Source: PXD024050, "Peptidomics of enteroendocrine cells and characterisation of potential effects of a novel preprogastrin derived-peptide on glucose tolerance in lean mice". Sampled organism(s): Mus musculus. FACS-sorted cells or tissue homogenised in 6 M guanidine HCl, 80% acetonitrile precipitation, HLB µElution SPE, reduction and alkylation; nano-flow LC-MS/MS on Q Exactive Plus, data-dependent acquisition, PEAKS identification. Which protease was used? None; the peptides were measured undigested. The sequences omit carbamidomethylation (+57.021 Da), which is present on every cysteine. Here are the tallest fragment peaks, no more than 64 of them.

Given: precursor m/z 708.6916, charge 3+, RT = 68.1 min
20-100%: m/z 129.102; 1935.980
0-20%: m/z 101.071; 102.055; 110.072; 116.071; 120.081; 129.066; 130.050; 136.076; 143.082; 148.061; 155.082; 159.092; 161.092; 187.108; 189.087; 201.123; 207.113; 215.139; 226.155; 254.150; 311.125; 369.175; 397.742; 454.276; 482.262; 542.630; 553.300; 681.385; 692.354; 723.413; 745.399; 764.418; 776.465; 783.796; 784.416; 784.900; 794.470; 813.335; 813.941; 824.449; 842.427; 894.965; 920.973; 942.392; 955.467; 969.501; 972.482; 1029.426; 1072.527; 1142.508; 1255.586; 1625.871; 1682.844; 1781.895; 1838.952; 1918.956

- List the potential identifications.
  STPGVDLAKILSEMRSQYE
ID confidence: 99%

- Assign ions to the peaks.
  - 148.06: y1
- 311.13: y2
- 942.39: y7
- 1029.43: y8
- 1142.51: y9
- 1255.59: y10
- 692.35: y11++
- 784.42: y13++
- 1682.84: y14
- 1781.90: y15
- 1838.95: y16
- 1935.98: y17
- 189.09: b2
- 130.05: y1-H2O
- 1918.96: y17-NH3
- 161.09: a2
- 155.08: internal PG
- 201.12: internal LS
- 254.15: internal PGV
- 369.18: internal PGVD
- 482.26: internal PGVDL
- 553.30: internal PGVDLA
- 101.07: immonium Q
- 102.06: immonium E
- 136.08: immonium Y

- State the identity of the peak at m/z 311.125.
  The annotation at m/z 311.125 is y2, which stands for the last 2 residues (YE), charge 1+.